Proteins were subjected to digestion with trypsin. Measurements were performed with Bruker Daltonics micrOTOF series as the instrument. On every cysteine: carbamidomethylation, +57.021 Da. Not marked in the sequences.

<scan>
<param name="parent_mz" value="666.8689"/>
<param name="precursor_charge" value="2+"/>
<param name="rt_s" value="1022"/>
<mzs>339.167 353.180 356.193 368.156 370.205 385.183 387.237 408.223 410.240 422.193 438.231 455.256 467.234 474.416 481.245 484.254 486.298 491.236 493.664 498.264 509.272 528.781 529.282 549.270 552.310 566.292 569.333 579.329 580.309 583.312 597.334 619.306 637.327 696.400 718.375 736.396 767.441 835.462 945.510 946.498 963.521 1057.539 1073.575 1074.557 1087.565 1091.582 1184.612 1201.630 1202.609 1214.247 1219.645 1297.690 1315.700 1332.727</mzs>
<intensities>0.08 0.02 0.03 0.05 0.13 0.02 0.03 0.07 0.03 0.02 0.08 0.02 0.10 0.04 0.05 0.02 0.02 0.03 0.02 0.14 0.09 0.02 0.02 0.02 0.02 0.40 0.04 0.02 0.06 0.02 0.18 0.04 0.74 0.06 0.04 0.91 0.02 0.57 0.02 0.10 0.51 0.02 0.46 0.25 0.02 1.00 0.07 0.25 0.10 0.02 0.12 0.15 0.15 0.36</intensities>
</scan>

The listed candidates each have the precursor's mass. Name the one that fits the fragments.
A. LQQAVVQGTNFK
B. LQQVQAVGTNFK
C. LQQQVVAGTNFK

C, LQQQVVAGTNFK.

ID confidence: 99%
Fragment matches: [(353.18, "b3-NH3"), (356.19, "QQV internal"), (370.21, "b3"), (385.18, "QQQ internal"), (408.22, "y3"), (481.25, "b4-NH3"), (484.25, "QQQV internal"), (498.26, "b4"), (509.27, "y4"), (549.27, "y5-NH3"), (566.29, "y5"), (579.33, "b5-H2O"), (580.31, "b5-NH3"), (597.33, "b5"), (637.33, "y6"), (696.40, "b6"), (718.38, "y7-H2O"), (736.40, "y7"), (767.44, "b7"), (835.46, "y8"), (945.51, "y9-H2O"), (946.50, "y9-NH3"), (963.52, "y9"), (1073.58, "y10-H2O"), (1074.56, "y10-NH3"), (1091.58, "y10"), (1201.63, "y11-H2O"), (1202.61, "y11-NH3"), (1219.65, "y11"), (1332.73, "parent")]